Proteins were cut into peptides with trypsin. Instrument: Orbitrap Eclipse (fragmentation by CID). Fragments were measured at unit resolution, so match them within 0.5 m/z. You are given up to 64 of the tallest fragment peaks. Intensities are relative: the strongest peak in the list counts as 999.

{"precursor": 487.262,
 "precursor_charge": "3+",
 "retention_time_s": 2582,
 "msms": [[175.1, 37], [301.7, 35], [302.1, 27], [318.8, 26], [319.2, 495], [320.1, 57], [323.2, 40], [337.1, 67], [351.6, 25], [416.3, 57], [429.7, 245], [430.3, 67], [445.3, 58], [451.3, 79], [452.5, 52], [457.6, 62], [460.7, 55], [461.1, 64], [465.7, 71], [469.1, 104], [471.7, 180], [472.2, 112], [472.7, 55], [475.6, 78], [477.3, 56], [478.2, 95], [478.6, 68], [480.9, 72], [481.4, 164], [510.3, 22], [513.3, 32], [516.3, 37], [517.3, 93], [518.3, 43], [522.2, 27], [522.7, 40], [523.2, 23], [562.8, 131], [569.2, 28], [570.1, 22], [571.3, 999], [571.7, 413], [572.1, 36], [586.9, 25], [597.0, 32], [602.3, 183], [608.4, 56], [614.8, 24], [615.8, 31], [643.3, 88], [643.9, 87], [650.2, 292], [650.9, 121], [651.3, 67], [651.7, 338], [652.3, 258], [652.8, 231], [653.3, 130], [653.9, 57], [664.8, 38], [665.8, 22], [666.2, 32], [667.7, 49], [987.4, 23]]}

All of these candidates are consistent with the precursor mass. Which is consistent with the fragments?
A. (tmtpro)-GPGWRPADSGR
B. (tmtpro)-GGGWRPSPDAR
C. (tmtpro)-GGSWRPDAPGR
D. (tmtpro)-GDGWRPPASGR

(A)
The matched b and y ions number 11 for A, 2 for B, 4 for C and 6 for D.

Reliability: almost certain, 98%
What each peak is: b8^2 571.3, y3 319.2, b5^2 429.7, y6 602.3, prec-H2O^3 481.4, b8-NH3^2 or b8-H2O^2 562.8, b6^2 478.2, b10^2 643.3, y4-H2O 416.3, b3 516.3, y1 175.1, y6^2 301.7, b9^2 614.8